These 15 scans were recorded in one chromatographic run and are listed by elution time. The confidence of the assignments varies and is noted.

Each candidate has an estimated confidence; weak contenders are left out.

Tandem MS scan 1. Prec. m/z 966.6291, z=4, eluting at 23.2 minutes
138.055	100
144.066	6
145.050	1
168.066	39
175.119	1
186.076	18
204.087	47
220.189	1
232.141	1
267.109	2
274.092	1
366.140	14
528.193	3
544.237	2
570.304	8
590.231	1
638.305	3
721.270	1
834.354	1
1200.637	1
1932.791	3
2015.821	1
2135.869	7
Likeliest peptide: HEEGHMLNC[+57.0215]TC[+57.0215]FGQGR, glycosylated (about 1931 Da of glycan, composition uncertain) (very likely)
Observed mass: 3862.487 Da
Peak assignments: 138.055 -> HexNAc fragment oxonium, 204.087 -> HexNAc oxonium, 168.066 -> HexNAc-2H2O oxonium, 186.076 -> HexNAc-H2O oxonium, 366.140 -> HexHexNAc oxonium, 2135.869 -> Y1, 144.066 -> HexNAc fragment oxonium, 528.193 -> Hex2HexNAc oxonium, 1932.791 -> Y0, 267.109 -> b2, 721.270 -> b6, 834.354 -> b7, 590.231 -> b5, 175.119 -> y1, 232.141 -> y2

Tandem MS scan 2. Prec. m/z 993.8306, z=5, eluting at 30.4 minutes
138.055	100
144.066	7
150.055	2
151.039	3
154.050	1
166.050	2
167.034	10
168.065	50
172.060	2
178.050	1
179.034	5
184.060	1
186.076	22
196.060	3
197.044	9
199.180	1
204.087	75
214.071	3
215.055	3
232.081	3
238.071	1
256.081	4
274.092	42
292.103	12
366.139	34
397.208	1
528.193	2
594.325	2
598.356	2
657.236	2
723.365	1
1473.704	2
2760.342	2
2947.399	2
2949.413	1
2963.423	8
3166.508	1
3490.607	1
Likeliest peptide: not identified
Observed mass: 4964.117 Da

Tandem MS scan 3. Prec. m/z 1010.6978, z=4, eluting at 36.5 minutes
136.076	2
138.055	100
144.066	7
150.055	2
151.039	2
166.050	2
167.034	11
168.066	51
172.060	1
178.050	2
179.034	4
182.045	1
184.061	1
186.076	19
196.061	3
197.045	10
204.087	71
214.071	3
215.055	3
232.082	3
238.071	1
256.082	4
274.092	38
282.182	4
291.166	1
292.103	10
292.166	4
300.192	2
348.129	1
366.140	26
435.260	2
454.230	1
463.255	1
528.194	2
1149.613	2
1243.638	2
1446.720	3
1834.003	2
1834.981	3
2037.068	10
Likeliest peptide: no confident match
Observed mass: 4038.762 Da

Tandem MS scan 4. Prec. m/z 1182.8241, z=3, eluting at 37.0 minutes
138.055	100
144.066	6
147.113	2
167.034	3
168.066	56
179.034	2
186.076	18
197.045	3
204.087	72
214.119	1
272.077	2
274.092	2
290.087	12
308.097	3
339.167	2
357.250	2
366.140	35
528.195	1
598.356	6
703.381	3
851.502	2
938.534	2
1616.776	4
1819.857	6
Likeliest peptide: N[+1929.6719]VSSMC[+57.0215]SPNSPVPIK (very likely)
Observed mass: 3545.450 Da
Peak assignments: 138.055 -> HexNAc fragment oxonium, 204.087 -> HexNAc oxonium, 168.066 -> HexNAc-2H2O oxonium, 366.140 -> HexHexNAc oxonium, 186.076 -> HexNAc-H2O oxonium, 290.087 -> NeuGc-H2O oxonium, 1819.857 -> Y1, 144.066 -> HexNAc fragment oxonium, 1616.776 -> Y0, 308.097 -> NeuGc oxonium, 851.502 -> y8, 357.250 -> y3, 147.113 -> y1, 938.534 -> y9, 528.195 -> Hex2HexNAc oxonium, 214.119 -> b2

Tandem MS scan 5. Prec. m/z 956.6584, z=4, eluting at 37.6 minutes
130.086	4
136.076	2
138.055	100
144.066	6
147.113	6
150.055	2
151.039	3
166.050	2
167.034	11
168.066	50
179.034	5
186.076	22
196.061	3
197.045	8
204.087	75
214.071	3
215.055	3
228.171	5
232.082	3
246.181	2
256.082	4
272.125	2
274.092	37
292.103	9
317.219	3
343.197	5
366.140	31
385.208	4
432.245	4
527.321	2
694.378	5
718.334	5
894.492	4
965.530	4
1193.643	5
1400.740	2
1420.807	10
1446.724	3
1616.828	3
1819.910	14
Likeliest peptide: no reliable match
Observed mass: 3822.604 Da

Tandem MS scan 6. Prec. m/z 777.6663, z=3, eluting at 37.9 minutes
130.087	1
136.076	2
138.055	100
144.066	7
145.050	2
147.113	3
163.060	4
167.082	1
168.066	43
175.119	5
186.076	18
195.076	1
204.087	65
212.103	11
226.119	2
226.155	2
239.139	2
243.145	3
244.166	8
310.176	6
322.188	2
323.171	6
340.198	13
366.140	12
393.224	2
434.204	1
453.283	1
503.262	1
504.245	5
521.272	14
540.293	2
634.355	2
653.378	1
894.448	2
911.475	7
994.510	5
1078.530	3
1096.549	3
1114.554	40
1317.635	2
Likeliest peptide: N[+1419.5022]GSLFAFR (very likely)
Observed mass: 2329.977 Da
Peak assignments: 138.055 -> HexNAc fragment oxonium, 204.087 -> HexNAc oxonium, 168.066 -> HexNAc-2H2O oxonium, 1114.554 -> Y1, 186.076 -> HexNAc-H2O oxonium, 366.140 -> HexHexNAc oxonium, 911.475 -> Y0, 144.066 -> HexNAc fragment oxonium, 175.119 -> y1, 1317.635 -> Y2, 540.293 -> y4, 322.188 -> y2, 393.224 -> y3, 653.378 -> y5

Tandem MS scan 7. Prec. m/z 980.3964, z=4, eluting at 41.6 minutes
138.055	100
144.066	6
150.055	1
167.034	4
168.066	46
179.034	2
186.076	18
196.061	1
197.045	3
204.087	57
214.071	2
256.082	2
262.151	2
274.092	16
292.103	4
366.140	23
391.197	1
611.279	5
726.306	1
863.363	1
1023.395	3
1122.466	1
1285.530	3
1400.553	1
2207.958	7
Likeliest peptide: unassigned
Observed mass: 3917.556 Da

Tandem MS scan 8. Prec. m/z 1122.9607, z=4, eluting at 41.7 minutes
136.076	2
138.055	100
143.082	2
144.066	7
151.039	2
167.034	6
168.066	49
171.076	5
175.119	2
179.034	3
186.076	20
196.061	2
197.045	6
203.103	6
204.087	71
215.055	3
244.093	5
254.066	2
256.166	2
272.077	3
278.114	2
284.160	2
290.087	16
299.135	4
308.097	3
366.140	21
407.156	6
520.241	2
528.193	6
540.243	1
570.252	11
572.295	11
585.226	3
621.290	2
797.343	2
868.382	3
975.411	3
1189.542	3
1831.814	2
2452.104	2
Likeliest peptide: unknown
Observed mass: 4487.814 Da

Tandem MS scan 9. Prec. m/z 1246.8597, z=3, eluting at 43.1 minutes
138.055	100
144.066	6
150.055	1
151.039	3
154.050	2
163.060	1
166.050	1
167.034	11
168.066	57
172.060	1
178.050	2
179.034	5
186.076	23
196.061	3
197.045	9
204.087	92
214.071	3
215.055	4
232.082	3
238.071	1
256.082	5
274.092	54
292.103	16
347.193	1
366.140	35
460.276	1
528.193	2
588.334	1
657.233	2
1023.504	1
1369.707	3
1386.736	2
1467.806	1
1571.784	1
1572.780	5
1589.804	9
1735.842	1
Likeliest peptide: QELN[+2350.8304]NSLQLAEK with an M+1 precursor (very likely)
Observed mass: 3737.557 Da (M+1 peak)
Peak assignments: 138.055 -> HexNAc fragment oxonium, 204.087 -> HexNAc oxonium, 168.066 -> HexNAc-2H2O oxonium, 274.092 -> NeuAc-H2O oxonium, 366.140 -> HexHexNAc oxonium, 186.076 -> HexNAc-H2O oxonium, 292.103 -> NeuAc oxonium, 1589.804 -> Y1, 144.066 -> HexNAc fragment oxonium, 1386.736 -> Y0, 528.193 -> Hex2HexNAc oxonium, 657.233 -> HexHexNAcNeuAc oxonium, 1735.842 -> Y1+Fuc, 460.276 -> y4, 588.334 -> y5, 347.193 -> y3, 1023.504 -> b9-NH3

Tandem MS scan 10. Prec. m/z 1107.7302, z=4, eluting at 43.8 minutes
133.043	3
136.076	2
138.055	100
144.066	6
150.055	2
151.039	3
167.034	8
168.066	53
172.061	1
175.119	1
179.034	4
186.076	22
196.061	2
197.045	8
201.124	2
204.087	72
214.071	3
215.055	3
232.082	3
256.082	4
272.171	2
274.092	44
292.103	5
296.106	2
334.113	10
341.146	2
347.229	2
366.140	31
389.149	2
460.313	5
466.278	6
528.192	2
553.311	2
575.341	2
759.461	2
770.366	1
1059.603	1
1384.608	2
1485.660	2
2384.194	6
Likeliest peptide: no confident match
Observed mass: 4426.892 Da

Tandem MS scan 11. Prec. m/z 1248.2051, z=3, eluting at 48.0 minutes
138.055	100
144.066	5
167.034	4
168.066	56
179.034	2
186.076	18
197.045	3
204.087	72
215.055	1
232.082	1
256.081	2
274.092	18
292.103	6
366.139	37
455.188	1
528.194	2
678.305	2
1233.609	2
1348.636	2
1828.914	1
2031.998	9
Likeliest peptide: unassigned
Observed mass: 3741.593 Da

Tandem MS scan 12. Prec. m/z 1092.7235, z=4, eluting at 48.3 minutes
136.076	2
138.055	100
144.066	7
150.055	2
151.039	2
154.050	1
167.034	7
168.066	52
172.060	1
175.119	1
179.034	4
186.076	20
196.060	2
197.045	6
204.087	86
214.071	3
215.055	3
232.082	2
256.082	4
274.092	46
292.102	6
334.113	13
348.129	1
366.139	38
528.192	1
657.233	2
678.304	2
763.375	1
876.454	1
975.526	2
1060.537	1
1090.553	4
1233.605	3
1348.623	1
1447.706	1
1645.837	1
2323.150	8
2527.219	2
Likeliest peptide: YKGTAGNALVDGASQLVGEN[+2245.7990]R with an M+2 precursor (very likely)
Observed mass: 4366.865 Da (M+2 peak)
Peak assignments: 138.055 -> HexNAc fragment oxonium, 204.087 -> HexNAc oxonium, 168.066 -> HexNAc-2H2O oxonium, 274.092 -> NeuAc-H2O oxonium, 366.139 -> HexHexNAc oxonium, 186.076 -> HexNAc-H2O oxonium, 2323.150 -> Y1, 144.066 -> HexNAc fragment oxonium, 292.102 -> NeuAc oxonium, 1090.553 -> b11, 975.526 -> b10, 136.076 -> Y immonium, 657.233 -> HexHexNAcNeuAc oxonium, 528.192 -> Hex2HexNAc oxonium, 876.454 -> b9, 1060.537 -> Y0 2+, 175.119 -> y1, 763.375 -> b8

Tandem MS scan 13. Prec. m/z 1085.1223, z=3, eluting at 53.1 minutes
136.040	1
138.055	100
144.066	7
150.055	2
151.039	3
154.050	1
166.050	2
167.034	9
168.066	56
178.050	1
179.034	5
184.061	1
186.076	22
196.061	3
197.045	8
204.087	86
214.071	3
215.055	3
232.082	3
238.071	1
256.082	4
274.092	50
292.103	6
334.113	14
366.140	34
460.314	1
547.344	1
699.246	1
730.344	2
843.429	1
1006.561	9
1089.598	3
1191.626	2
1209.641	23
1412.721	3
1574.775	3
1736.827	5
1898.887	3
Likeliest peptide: MLN[+2245.7990]TSSLLK with an M+1 precursor (very likely)
Observed mass: 3252.345 Da (M+1 peak)
Peak assignments: 138.055 -> HexNAc fragment oxonium, 204.087 -> HexNAc oxonium, 168.066 -> HexNAc-2H2O oxonium, 274.092 -> NeuAc-H2O oxonium, 366.140 -> HexHexNAc oxonium, 1209.641 -> Y1, 186.076 -> HexNAc-H2O oxonium, 1006.561 -> Y0, 144.066 -> HexNAc fragment oxonium, 292.103 -> NeuAc oxonium, 1736.827 -> Y4, 1412.721 -> Y2, 1574.775 -> Y3, 1898.887 -> Y5, 730.344 -> b7-NH3, 843.429 -> b8-NH3, 547.344 -> y5, 460.314 -> y4

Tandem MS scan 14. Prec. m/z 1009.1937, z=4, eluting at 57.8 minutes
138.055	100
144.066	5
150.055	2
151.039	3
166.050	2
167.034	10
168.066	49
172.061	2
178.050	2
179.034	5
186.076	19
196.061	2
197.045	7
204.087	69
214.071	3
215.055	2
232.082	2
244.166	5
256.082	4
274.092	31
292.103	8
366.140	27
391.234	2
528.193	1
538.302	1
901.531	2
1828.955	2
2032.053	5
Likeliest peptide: VQGAN[+2204.7724]LTEDHILFFPK (very likely)
Observed mass: 4032.746 Da
Peak assignments: 138.055 -> HexNAc fragment oxonium, 204.087 -> HexNAc oxonium, 168.066 -> HexNAc-2H2O oxonium, 274.092 -> NeuAc-H2O oxonium, 366.140 -> HexHexNAc oxonium, 186.076 -> HexNAc-H2O oxonium, 292.103 -> NeuAc oxonium, 144.066 -> HexNAc fragment oxonium, 2032.053 -> Y1, 244.166 -> y2, 391.234 -> y3, 901.531 -> y7, 1828.955 -> Y0, 528.193 -> Hex2HexNAc oxonium, 538.302 -> y4

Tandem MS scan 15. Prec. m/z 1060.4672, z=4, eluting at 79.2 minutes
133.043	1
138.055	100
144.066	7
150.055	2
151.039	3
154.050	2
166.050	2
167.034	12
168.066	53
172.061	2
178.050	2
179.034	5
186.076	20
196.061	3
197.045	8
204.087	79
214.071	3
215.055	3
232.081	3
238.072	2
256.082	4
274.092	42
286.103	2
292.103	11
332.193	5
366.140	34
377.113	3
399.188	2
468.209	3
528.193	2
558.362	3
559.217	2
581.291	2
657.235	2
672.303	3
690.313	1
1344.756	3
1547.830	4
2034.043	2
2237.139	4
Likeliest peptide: TDC[+57.0215]LSLPVFN[+2204.7724]DTILIGQK (very likely)
Observed mass: 4237.840 Da
Peak assignments: 138.055 -> HexNAc fragment oxonium, 204.087 -> HexNAc oxonium, 168.066 -> HexNAc-2H2O oxonium, 274.092 -> NeuAc-H2O oxonium, 366.140 -> HexHexNAc oxonium, 186.076 -> HexNAc-H2O oxonium, 292.103 -> NeuAc oxonium, 144.066 -> HexNAc fragment oxonium, 332.193 -> y3, 2237.139 -> Y1, 1344.756 -> y12, 377.113 -> b3, 558.362 -> y5, 672.303 -> b6-H2O, 559.217 -> b5-H2O, 528.193 -> Hex2HexNAc oxonium, 657.235 -> HexHexNAcNeuAc oxonium, 2034.043 -> Y0, 133.043 -> C(cam) immonium, 690.313 -> b6

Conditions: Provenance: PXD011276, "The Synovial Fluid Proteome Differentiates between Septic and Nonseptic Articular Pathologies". organism=Equus caballus. The study profiles the equine synovial fluid proteome to find protein markers that separate septic from non-septic joint disease, and osteoarthritis from osteochondrosis. Synovial fluid from clinically diagnosed horses and from healthy abattoir joints was compared by label-free quantitative proteomics. The runs here cover the healthy, osteoarthritis and osteochondrosis groups. Conditions of this sample: material: synovial fluid; health: osteochondrosis; extract: ProteoMiner low-abundance protein enrichment, on-bead tryptic digest. Peptides were generated by digestion with trypsin. MS used: Q Exactive.